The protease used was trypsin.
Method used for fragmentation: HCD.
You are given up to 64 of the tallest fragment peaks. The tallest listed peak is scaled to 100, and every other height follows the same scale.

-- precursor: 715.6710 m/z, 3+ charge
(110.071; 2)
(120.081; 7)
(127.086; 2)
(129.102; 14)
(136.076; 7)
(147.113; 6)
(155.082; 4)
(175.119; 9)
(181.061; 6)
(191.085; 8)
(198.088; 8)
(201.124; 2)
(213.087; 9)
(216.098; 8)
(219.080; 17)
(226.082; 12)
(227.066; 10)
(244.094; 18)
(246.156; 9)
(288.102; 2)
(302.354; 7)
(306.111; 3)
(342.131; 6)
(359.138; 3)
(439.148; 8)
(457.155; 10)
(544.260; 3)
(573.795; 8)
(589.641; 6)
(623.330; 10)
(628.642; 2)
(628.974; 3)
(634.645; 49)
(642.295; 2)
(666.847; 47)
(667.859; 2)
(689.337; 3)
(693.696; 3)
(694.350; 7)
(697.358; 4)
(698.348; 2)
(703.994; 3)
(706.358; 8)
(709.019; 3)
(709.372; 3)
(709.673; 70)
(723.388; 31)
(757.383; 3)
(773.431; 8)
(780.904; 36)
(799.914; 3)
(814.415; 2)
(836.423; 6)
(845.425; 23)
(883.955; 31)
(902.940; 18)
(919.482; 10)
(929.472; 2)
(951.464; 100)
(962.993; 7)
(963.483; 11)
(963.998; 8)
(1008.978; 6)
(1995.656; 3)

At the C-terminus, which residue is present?
Arginine, i.e. R.

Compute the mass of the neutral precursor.
Using (m/z − 1.00728) × 3, the mass is 2143.991 Da.

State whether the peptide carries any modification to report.
No modification to report.

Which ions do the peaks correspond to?
175.12 (y1), 201.12 (internal IS), 213.09 (internal DP), 216.10 (a2), 226.08 (b2-H2O), 227.07 (b2-NH3), 244.09 (b2), 246.16 (y2), 342.13 (internal PDE), 439.15 (b4-NH3), 457.16 (internal DPDE), 573.80 (y10++), 623.33 (y11++), 634.65 (y17+++), 666.85 (y12++), 709.67 (precursor-H2O+++), 723.39 (y13++), 780.90 (y14++), 836.42 (y15-H2O++), 845.43 (y15++), 902.94 (y16++), 951.46 (y17++), 1008.98 (y18++)

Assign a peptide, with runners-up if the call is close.
QDPDEDISVTAESVRQEAR - 99%